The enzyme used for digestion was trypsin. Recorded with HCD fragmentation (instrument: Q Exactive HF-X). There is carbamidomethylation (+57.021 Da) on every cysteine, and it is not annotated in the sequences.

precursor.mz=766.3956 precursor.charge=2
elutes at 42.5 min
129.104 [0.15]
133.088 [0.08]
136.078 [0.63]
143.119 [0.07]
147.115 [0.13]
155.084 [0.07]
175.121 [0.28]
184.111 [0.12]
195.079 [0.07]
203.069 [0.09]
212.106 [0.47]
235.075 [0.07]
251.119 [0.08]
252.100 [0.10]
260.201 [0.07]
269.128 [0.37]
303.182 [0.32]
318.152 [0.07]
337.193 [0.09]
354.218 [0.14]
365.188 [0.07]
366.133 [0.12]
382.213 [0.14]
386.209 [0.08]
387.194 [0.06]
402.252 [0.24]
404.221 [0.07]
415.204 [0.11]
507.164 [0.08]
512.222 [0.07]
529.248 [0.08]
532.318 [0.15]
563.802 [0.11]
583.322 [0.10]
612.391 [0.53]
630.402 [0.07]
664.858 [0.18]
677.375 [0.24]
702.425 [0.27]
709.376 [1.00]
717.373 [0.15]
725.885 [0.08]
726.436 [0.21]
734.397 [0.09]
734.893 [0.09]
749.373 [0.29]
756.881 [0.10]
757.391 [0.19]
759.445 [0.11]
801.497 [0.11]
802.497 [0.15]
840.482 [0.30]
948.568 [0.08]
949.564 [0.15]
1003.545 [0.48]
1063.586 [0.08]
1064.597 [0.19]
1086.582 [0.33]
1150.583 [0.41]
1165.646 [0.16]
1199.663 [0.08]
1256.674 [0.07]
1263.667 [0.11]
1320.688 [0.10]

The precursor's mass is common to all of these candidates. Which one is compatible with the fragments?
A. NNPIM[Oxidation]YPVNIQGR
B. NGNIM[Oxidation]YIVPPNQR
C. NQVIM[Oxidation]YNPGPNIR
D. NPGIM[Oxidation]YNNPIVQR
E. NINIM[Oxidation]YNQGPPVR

NPGIM[Oxidation]YNNPIVQR (D).

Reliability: secure, 99%
Ions assigned:
- y1 +R, 175.121
- y2 +Q, 303.182
- y3 +V, 402.252
- y5 +PI, 612.391
- y6 +N, 726.436
- y7 +N, 840.482
- y8 +Y, 1003.545
- y9 +M[Oxidation], 1150.583
- y10 +I, 1263.667
- y11 +G, 1320.688
- y12²⁺ +P, 709.376
- b2 +NP, 212.106
- b3 +G, 269.128
- b4 +I, 382.213
- b5 +M[Oxidation], 529.248
- y9-CH4SO, 1086.582
- y10-CH4SO, 1199.663
- y12-CH4SO²⁺, 677.375
- b2-NH3, 195.079
- b3-H2O, 251.119
- b3-NH3, 252.100
- b4-NH3, 365.188
- b5-NH3, 512.222
- a2, 184.111
- a4, 354.218
- parent-CH4SO²⁺, 734.397
- parent-H2O²⁺, 757.391
- int PG, 155.084
- int GIM[Oxidation], 318.152
- int PGIM[Oxidation], 415.204
- imm. Y, 136.078
- parent-CH4SO²⁺+i, 734.893